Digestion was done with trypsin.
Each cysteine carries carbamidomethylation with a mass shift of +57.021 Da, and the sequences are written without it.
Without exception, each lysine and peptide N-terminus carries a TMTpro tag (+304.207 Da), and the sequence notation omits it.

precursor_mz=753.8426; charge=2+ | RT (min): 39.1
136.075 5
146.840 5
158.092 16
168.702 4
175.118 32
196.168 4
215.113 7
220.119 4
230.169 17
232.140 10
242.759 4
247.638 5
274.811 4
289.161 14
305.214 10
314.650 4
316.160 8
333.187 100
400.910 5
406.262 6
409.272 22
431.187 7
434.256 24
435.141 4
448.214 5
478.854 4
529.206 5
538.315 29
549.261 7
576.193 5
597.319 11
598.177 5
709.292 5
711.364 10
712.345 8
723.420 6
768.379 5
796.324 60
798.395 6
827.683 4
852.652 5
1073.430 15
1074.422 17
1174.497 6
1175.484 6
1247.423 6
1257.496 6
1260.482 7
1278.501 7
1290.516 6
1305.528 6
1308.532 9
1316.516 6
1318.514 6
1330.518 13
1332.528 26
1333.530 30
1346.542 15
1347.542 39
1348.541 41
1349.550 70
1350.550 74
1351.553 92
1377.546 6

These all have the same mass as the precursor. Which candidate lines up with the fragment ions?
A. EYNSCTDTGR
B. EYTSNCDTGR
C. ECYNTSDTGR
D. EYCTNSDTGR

Result: A, EYNSCTDTGR.

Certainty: high, 99%
Fragment ions: 333.187 y3, 796.324 y7, 175.118 y1, 434.256 b1, 158.092 y1-NH3, 1073.430 y9, 597.319 b2, 305.214 whole tag, 711.364 b3, 232.140 y2, 316.160 y3-NH3, 215.113 y2-NH3, 431.187 y4-NH3, 549.261 y5, 798.395 b4, 1174.497 b7, 406.262 a1, 709.292 y6, 136.075 Imm-Y, 448.214 y4